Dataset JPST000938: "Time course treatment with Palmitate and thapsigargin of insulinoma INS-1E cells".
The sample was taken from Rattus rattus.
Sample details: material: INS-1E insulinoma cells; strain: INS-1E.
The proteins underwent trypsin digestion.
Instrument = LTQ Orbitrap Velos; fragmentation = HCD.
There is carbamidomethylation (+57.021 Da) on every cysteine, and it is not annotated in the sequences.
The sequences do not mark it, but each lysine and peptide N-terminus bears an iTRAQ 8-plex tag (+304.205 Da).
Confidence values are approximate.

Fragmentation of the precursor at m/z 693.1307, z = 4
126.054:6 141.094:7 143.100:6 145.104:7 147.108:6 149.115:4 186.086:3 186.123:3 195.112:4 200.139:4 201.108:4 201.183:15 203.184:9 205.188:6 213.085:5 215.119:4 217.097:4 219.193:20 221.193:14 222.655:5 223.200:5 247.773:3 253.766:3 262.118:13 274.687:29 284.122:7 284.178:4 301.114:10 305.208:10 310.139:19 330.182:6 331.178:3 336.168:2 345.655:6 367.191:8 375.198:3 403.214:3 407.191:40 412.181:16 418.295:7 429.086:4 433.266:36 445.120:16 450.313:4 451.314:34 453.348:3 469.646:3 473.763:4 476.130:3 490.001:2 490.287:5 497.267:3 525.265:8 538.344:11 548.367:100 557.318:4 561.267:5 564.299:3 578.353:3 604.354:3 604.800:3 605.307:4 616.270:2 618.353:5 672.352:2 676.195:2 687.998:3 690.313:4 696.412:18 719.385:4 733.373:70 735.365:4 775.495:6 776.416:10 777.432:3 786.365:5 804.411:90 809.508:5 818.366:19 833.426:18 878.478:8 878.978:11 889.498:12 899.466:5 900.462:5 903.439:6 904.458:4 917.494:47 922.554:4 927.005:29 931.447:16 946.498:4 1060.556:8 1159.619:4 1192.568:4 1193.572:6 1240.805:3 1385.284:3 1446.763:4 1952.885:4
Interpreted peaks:
y1+ 451.314
y2+ 548.367
y2++ 274.687
y4+ 775.495
y5+ 922.554
y13++ 878.478
y14++ 927.005
b1+ 433.266
b2+ 490.287
b3+ 618.353
b4+ 733.373
b5+ 804.411
b6+ 917.494
b6-NH3+ 900.462
a5+ 776.416
a6+ 889.498
int GQ 186.086
int PP 195.112
int PD 213.085
int FN 262.118
int PGE 284.122
int GQD 301.114
int PPD 310.139
int IFN 375.198
int PPPD 407.191
int PGEQ 412.181
int PGEQI 525.265
int PPPDPG 561.267
tag ion 305.208
a5+ iso1 777.432
y13++ iso1 878.978
Peptide call: QGQDAIPPPDPGEQIFNLPK (confidence 0.99)
Modified residues: only the fixed ones | Theoretical neutral mass: 2768.4959 Da | Mass error: -0.8 ppm | Matched intensity: 62% | Bonds covered: 11 of 19 | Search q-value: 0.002 | Observed mass: 2768.494 Da